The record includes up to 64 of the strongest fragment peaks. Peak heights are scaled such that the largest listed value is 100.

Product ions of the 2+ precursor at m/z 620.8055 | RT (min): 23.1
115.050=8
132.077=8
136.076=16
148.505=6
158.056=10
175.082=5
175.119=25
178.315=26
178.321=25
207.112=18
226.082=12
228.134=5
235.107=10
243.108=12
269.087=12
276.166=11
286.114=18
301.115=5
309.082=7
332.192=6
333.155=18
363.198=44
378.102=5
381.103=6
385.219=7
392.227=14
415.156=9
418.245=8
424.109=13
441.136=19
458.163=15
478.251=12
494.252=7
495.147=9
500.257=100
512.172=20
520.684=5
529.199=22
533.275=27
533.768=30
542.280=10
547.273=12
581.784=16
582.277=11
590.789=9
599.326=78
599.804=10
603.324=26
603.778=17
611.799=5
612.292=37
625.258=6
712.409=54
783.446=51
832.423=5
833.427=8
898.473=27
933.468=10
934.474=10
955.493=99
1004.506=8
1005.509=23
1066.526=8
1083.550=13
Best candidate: [+43.0058]-NQGDALVHSTR (confidence 80%)
Fragment assignments:
y1	175.12
y2	276.17
y3	363.20
y4	500.26
y5	599.33
y6	712.41
y7	783.45
y7²⁺	392.23
y8	898.47
y9	955.49
y9²⁺	478.25
y10	1083.55
y10²⁺	542.28
b1	158.06
b2	286.11
b4	458.16
b5	529.20
y10-NH3	1066.53
y10-H2O²⁺	533.28
y10-NH3²⁺	533.77
b2-NH3	269.09
b4-NH3	441.14
b5-NH3	512.17
b6-NH3	625.26
prec-H2O²⁺	611.80
prec-NH3²⁺	612.29
int(QGD)	301.12

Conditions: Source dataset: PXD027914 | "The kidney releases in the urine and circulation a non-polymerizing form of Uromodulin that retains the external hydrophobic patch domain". Sample conditions: organism: Homo sapiens; method: Orbitrap Fusion Lumos, trypsin digest, EThcD. Digestion was done with trypsin. Dissociation method: HCD.